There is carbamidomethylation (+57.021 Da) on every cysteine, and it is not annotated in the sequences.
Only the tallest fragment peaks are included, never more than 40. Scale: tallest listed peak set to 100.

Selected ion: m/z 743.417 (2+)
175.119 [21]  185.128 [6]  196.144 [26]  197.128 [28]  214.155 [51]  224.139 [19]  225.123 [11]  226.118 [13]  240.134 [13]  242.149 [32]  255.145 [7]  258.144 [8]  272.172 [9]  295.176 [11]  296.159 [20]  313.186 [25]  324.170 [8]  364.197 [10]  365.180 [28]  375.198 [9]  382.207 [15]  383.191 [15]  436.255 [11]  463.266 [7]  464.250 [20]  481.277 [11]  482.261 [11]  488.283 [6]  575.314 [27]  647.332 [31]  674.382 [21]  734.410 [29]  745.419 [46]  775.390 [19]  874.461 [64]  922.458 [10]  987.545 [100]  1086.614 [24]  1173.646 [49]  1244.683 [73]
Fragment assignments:
ion	m/z
y1	175.119
internal LA	185.128
a2	214.155
b2-H2O	224.139
b2-NH3	225.123
b2	242.149
b3-H2O	295.176
b3-NH3	296.159
b3	313.186
y3	375.198
b4-H2O	382.207
b4-NH3	383.191
b5-H2O	481.277
b5-NH3	482.261
y4	488.283
y5	575.314
y6	674.382
p-H2O^2	734.410
y7	745.419
y8	874.461
y9	987.545
y10	1086.614
y11	1173.646
y12	1244.683
Assignment: QLASVLEAVSLAER
Estimated probability: 99%
Mods: none
Elemental formula: C64H112N18O22
Theoretical neutral mass: 1484.8199 Da
Share of listed intensity explained: 74%
Backbone bonds with an ion: 11 of 13
Protein match: Small ribosomal subunit protein uS4 (rpsD, Q5LNM2)
Precursor neutral mass: 1484.819 Da
Order not shown by the fragments: Q1-L2, A12-E13
Apparently also in the isolation window: GVTEPQPTFSTCFGAPFMPR, 3+, precursor 743.01. Ions: b3 258.144, y2 272.172, y5 647.332, y7 775.390, y8 922.458

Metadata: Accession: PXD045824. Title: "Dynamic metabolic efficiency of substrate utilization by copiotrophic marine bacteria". Species listed for the study: Alteromonas macleodii and Ruegeria pomeroyi DSS-3. Conditions of this sample: strain: DSS-3; material: cells; medium: acetate. Protease: trypsin. Acquisition instrument: Orbitrap Fusion.